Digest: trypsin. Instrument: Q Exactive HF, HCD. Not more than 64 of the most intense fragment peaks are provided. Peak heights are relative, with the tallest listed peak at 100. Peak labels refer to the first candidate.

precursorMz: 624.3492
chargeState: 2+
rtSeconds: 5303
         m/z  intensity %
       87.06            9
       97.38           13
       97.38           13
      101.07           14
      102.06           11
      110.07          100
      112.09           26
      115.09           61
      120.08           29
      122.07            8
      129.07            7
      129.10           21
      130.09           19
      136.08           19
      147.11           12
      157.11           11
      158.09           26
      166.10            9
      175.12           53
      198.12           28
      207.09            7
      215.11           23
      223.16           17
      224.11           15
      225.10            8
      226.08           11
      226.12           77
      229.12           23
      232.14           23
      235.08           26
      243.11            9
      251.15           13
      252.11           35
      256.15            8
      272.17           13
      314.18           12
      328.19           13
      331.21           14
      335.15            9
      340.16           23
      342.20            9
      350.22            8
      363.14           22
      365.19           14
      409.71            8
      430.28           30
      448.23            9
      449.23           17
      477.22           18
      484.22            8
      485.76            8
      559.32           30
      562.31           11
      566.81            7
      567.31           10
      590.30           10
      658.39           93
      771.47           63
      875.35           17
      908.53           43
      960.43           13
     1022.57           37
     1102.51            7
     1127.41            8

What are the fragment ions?
immonium H = 110.07, y6 = 658.39, b2 = 226.12, y7 = 771.47, y1 = 175.12, y8 = 908.53, y9 = 1022.57, int(NH) = 252.11, y5 = 559.32, y4 = 430.28, a2 = 198.12, immonium R-NH3 = 112.09, y1-NH3 = 158.09, y2-NH3 = 215.11, int(VE) = 229.12, y2 = 232.14, b3 = 340.16, b4 = 477.22, int(HL-CO) = 223.16, a4 = 449.23, int(NH-CO) = 224.11, int(NHL) = 365.19, immonium Q = 101.07, y3 = 331.21, int(VEV) = 328.19, int(HL) = 251.15, y3-NH3 = 314.18, y1-H2O = 157.11, a5 = 562.31, immonium E = 102.06, b5 = 590.30, y10-NH3^2 = 567.31, int(LVE) = 342.20, immonium N = 87.06, int(QN) = 243.11, b7^2 = 409.71, int(HLV) = 350.22, y10-H2O^2 = 566.81

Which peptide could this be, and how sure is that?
{"PQNHLVEVVGR": "very high"}

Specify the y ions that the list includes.
y1, y2, y3, y4, y5, y6, y7, y8 and y9.

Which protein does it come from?
cGMP-dependent protein kinase (CPKG1, Q695H0), residues 171 to 181.

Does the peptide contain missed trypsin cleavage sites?
No, none.

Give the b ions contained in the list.
b2, b3, b4, b5 and b7.